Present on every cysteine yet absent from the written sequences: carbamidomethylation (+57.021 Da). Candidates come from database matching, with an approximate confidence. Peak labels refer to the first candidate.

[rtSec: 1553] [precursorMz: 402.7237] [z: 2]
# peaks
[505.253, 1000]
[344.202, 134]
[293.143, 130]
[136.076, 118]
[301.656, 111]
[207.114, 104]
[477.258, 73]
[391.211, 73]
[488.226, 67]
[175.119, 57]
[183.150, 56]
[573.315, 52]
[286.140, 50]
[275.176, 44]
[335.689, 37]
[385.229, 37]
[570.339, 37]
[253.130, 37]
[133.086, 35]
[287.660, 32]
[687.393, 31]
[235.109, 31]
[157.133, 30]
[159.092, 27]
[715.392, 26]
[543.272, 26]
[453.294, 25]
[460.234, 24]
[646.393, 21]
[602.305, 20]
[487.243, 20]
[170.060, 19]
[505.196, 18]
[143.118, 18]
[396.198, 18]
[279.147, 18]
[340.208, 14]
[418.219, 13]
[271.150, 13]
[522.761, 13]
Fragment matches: y5 570.34, b2 +SF 235.11, b3 +R 391.21, b4 +N 505.25, b4(2+) 253.13, b5 +P 602.31, b5(2+) 301.66, b6 +L 715.39, b4-H2O 487.24, b4-NH3 488.23, b5-NH3(2+) 293.14, a2 207.11, a4 477.26, a6 687.39, int. RN 271.15, int. FRN 418.22
Putative peptide: SFRNPLA [95%]
Formula: C36H57N11O10
Share of listed intensity explained: 66%
Bond coverage: 5 of 6
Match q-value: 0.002
Species: Mus musculus
Measured neutral mass: 803.433 Da
Termini: one end was not made by the enzyme

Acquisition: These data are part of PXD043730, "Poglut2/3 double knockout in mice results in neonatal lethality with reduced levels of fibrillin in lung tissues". Sample origin: Mus musculus. Cleaved with trypsin. MS2 spectra: HCD, acquired on Q Exactive.